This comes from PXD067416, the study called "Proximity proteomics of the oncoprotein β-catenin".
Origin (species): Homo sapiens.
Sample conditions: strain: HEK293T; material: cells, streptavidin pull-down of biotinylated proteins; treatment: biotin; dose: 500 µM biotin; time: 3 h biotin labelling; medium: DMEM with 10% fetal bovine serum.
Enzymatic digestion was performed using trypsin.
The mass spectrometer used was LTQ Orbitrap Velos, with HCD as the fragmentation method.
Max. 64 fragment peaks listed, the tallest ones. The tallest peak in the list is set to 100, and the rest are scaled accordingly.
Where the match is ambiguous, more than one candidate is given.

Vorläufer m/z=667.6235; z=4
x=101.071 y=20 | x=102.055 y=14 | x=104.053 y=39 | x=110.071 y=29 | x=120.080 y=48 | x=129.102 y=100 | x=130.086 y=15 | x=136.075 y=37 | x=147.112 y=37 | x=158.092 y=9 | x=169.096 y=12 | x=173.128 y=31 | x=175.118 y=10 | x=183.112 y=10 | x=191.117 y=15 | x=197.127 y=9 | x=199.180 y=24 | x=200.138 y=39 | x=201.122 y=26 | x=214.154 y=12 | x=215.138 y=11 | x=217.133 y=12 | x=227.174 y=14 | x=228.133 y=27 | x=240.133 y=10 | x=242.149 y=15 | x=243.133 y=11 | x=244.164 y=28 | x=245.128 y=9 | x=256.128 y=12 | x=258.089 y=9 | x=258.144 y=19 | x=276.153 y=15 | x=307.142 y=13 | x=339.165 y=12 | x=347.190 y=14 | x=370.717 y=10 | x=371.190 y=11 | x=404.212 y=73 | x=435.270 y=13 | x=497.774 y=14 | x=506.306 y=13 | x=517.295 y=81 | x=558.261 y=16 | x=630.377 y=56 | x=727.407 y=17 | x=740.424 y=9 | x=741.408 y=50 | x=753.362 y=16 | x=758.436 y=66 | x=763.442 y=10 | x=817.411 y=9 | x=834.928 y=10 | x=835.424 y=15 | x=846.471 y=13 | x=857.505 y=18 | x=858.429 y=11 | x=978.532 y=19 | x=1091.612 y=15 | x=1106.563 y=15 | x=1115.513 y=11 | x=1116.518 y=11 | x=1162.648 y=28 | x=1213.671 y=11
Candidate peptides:
* LIAHAGSLTNLAKYPASTVQILGAEK isolated at M+1 (confidence 0.90)
Modifications: none
Matched intensity: 75%
Measured neutral mass: 2666.465 Da (M+1 peak)
Residues the ladder does not order: A3-H4, G6-L8, T9-N10, K13-Y14, P15-T18
Annotated peaks: y1 147.112 | y2 276.153 | y3 347.190 | y4 404.212 | y5 517.295 | y6 630.377 | y7 758.436 | y8 857.505 | y12 1213.671 | b2 227.174 | b4 435.270 | b5 506.306 | b8 763.442 | b10 978.532 | b11 1091.612 | b12 1162.648 | b14^2+ 727.407 | y1-H2O 129.102 | y1-NH3 130.086 | y2-H2O 258.144 | y7-H2O 740.424 | y7-NH3 741.408 | y7-H2O^2+ 370.717 | b9-H2O 846.471 | a2 199.180 | internal PA 169.096 | internal SL-CO 173.128 | internal SL-H2O 183.112 | internal LT-H2O 197.127 | internal AK 200.138 | internal SL 201.122 | internal QI-CO 214.154 | internal LT 215.138 | internal NL 228.133 | internal QI 242.149 | internal PAS 256.128 | internal LGAE 371.190 | immonium Q 101.071 | immonium E 102.055 | immonium H 110.071 | immonium Y 136.075